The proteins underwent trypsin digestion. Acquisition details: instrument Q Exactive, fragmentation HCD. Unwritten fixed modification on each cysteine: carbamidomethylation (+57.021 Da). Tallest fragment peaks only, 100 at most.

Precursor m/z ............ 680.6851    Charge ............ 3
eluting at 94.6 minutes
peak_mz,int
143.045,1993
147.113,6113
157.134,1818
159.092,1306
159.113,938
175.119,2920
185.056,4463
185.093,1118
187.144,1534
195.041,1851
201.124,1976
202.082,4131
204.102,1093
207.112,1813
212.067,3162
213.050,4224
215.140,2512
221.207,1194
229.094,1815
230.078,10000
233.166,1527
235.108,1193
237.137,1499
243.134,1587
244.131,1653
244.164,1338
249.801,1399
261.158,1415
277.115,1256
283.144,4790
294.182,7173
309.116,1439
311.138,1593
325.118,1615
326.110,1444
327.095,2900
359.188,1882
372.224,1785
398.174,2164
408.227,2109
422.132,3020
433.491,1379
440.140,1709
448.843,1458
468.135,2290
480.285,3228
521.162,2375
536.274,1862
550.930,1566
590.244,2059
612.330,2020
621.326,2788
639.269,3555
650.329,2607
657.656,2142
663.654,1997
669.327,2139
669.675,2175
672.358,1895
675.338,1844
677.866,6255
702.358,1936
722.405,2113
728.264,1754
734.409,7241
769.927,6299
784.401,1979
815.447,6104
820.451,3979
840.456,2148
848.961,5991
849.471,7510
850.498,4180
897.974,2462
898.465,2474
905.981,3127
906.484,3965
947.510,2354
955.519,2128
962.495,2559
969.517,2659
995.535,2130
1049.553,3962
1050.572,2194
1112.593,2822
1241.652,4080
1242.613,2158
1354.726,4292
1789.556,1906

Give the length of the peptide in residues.
The peptide has 18 residues.

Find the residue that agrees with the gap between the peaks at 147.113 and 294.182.
Peak-to-peak difference 147.069; matches phenylalanine (F), residue mass 147.068.

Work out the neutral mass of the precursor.
2039.033 Da. Working: subtract the proton mass 1.00728 from the m/z, then multiply by 3.

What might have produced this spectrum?
DNNGTALLEFDKELSVFK (99%)

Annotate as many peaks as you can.
147.11 y1 | 294.18 y2 | 480.29 y4 | 722.41 y6 | 850.50 y7 | 1112.59 y9 | 1241.65 y10 | 621.33 y10^2 | 1354.73 y11 | 677.87 y11^2 | 734.41 y12^2 | 769.93 y13^2 | 820.45 y14^2 | 848.96 y15^2 | 905.98 y16^2 | 230.08 b2 | 947.51 y8-H2O | 840.46 y15-NH3^2 | 212.07 b2-H2O | 213.05 b2-NH3 | 326.11 b3-H2O | 327.10 b3-NH3 | 202.08 a2 | 201.12 internal LS | 215.14 internal LE-CO | 229.09 internal NN | 243.13 internal LE | 244.13 internal DK | 906.48 y16^2 iso1

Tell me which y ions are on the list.
y1, y2, y4, y6, y7, y9, y10, y11, y12, y13, y14, y15 and y16.

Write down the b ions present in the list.
b2.

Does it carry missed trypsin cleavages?
Missed sites: 1, after K12.